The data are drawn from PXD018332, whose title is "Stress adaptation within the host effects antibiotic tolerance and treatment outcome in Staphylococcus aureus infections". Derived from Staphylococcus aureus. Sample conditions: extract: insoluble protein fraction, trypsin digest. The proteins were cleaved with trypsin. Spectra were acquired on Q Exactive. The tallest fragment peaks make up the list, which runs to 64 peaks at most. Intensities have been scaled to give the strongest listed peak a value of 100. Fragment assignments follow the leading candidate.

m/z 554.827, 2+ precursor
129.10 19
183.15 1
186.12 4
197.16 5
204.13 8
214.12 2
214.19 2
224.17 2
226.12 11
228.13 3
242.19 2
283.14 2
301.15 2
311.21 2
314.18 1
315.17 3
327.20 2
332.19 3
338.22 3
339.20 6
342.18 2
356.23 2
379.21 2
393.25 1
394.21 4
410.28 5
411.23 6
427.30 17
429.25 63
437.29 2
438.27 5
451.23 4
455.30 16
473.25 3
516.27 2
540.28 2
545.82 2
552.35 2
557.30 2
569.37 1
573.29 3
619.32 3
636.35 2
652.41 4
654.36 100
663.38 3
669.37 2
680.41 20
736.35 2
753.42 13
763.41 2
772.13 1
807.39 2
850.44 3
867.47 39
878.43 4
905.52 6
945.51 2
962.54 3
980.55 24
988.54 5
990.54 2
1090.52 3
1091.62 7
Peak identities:
y2 +GK	204.13
y3 +Q	332.19
y4 +P	429.25
y5 +Q	557.30
y6 +P	654.36
y7 +V	753.42
y8 +N	867.47
y9 +I	980.55
b2 +KI	242.19
b3 +N	356.23
b4 +V	455.30
b5 +P	552.35
b6 +Q	680.41
b8 +PQ	905.52
b9 +G	962.54
y1-H2O	129.10
y2-H2O	186.12
y3-H2O	314.18
y3-NH3	315.17
y4-H2O	411.23
y5-NH3	540.28
y8-NH3	850.44
b2-H2O	224.17
b3-H2O	338.22
b3-NH3	339.20
b4-H2O	437.29
b4-NH3	438.27
b6-NH3	663.38
b9-NH3	945.51
a2	214.19
a4	427.30
a6	652.41
prec-H2O 2+	545.82
internal NV	214.12
internal PQ	226.12
internal IN	228.13
internal PQG	283.14
internal INV	327.20
internal PQPQ	451.23
Leading candidate: KINVPQPQGK [99%]
PTMs: none
Monoisotopic mass: 1107.6400 Da
Share of listed intensity explained: 86%
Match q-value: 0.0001
Protein: Carbamoyl phosphate synthase large chain (carB, P63739)
Position in protein: 676-685
Organism: Staphylococcus aureus
Neutral mass: 1107.639 Da